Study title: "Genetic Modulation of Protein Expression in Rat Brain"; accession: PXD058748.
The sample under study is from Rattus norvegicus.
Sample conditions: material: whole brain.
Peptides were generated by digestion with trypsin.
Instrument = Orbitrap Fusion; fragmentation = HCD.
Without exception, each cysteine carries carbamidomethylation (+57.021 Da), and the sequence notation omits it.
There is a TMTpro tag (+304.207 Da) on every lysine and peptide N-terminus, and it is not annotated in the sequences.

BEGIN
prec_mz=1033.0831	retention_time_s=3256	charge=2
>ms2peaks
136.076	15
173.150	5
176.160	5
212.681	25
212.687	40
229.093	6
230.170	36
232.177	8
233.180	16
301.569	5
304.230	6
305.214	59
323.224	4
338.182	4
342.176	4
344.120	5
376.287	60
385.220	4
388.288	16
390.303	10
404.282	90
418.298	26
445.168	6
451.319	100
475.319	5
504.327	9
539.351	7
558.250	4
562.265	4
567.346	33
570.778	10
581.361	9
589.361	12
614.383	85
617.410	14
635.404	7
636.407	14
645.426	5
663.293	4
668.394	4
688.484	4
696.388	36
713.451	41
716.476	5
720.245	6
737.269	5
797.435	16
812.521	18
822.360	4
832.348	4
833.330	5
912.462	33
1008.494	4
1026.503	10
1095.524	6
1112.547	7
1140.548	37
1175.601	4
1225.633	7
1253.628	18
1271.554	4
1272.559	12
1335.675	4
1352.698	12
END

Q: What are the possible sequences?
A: {"VYETDNNIVVYK": "90%"}

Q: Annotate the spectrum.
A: 451.319: y1+, 614.383: y2+, 713.451: y3+, 812.521: y4+, 404.282: b1+, 567.346: b2+, 696.388: b3+, 797.435: b4+, 912.462: b5+, 1026.503: b6+, 1140.548: b7+, 1253.628: b8+, 1352.698: b9+, 1008.494: b6-H2O+, 1335.675: b9-NH3+, 376.287: a1+, 539.351: a2+, 668.394: a3+, 1112.547: a7+, 1225.633: a8+, 229.093: int NN, 342.176: int NNI, 344.120: int DNN, 445.168: int TDNN, 136.076: immonium Y, 305.214: whole tag

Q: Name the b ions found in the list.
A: b1, b2, b3, b4, b5, b6, b7, b8 and b9.